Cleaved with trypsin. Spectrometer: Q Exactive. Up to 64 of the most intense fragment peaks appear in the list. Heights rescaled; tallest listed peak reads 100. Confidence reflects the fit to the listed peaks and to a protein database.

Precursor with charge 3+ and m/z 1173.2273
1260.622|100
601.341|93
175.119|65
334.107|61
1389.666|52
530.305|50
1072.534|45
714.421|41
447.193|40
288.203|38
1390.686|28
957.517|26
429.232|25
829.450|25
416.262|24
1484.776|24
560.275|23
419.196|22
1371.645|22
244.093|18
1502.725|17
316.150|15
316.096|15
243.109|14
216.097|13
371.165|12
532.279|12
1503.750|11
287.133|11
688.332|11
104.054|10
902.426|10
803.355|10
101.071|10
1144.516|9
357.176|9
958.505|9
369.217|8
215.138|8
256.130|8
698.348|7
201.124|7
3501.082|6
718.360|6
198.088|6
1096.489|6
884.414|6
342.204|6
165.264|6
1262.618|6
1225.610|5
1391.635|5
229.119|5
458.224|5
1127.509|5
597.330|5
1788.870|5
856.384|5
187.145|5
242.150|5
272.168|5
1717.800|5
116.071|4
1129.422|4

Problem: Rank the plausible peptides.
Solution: MSDLLQDVNQQLDQTANTLESTDQDIANQIR
Match confidence: 99%
Other possibilities: nothing close

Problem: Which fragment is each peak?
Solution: immonium Q = 101.071, immonium M = 104.054, y1 = 175.119, int TL-CO = 187.145, int NT-H2O = 198.088, int DL-CO = 201.124, int TL = 215.138, int NT = 216.097, int DL = 229.119, int LQ = 242.150, int NQ = 243.109, int QD = 244.093, int TAN = 287.133, y2 = 288.203, b3-H2O = 316.096, int SDL = 316.150, b3 = 334.107, int DLL = 342.204, int LQD = 357.176, int NQQ = 371.165, y3 = 416.262, a4 = 419.196, int SDLL = 429.232, b4 = 447.193, int LDQT = 458.224, y4 = 530.305, a5 = 532.279, b5 = 560.275, y5 = 601.341, b6 = 688.332, y6 = 714.421, b7 = 803.355, y7 = 829.450, b8-H2O = 884.414, b8 = 902.426, y8 = 957.517, y9 = 1072.534, b10-NH3 = 1127.509, b10 = 1144.516, y11 = 1260.622, y12-H2O = 1371.645, y12 = 1389.666, y13 = 1502.725, y16 = 1788.870

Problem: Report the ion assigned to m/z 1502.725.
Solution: m/z 1502.725, ion y13, the last 13 residues (LESTDQDIANQIR), charge 1+.

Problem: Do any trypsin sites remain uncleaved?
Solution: Zero missed sites.

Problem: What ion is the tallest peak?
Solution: For m/z 1260.622, the assignment is y11: the last 11 residues (STDQDIANQIR), charge 1+.

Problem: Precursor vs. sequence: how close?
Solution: That is an error of -1.1 ppm, since the calculated m/z is 1173.2286.